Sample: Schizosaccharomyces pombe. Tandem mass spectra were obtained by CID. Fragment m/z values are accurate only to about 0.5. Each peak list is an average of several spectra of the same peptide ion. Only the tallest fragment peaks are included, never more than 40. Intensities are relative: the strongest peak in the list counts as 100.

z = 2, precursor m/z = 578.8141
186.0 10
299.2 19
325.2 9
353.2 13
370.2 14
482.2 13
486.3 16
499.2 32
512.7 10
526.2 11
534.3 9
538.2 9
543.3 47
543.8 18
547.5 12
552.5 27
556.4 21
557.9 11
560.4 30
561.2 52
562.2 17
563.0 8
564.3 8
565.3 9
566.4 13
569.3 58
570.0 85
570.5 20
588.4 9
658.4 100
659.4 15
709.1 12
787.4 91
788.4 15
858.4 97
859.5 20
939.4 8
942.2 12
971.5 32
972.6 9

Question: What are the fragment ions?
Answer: 186.0: b2, 299.2: b3, 353.2: b4-NH3, 370.2: b4, 482.2: b5-NH3, 486.3: y9++, 499.2: b5, 543.3: y10++, 561.2: y5, 562.2: y5 isotope, 570.0: prec-H2O++, 658.4: y6, 659.4: y6 isotope, 787.4: y7, 788.4: y7 isotope, 858.4: y8, 859.5: y8 isotope, 939.4: b9, 971.5: y9, 972.6: y9 isotope

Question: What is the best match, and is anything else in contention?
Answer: ANLAEPITEAK
How sure: 99%

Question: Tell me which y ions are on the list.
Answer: y5, y6, y7, y8, y9 and y10.

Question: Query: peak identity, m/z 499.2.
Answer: What appears at m/z 499.2 is b5, namely the first 5 residues (ANLAE), charge 1+.

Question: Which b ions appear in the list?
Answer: b2, b3, b4, b5 and b9.

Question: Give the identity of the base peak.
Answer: m/z 658.4 is y6: the last 6 residues (PITEAK), charge 1+.